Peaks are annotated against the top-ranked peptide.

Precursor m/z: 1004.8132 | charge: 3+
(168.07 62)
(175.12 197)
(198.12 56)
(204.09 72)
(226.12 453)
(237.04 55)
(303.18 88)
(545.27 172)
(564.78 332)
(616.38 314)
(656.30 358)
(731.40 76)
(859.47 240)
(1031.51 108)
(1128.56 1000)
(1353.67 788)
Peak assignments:
m/z 1128.56: y10
m/z 1353.67: y12
m/z 226.12: int. QP
m/z 564.78: y10^2+
m/z 616.38: y5
m/z 859.47: y7
m/z 175.12: y1
m/z 1031.51: y9
m/z 303.18: y2
m/z 731.40: y6
m/z 198.12: int. QP-CO
Matches:
#1 ISNSATSSGAGAPASSAGGQPQPGDQDTLVQR: 90%
PTMs: none; Molecular formula: C121H198N40O50; Protein: PDZ and LIM domain 5 (PDLIM5, A0A5F5PHG7); Position in protein: 405-436; Protein's organism: Equus caballus; Residues the ladder does not order: I1-Q20, P21-Q22, G24-D25, T28-V30

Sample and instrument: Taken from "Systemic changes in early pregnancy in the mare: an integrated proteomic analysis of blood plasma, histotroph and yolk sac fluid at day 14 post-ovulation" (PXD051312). Derived from Equus caballus. The digesting enzyme was trypsin. Fragmentation type: HCD.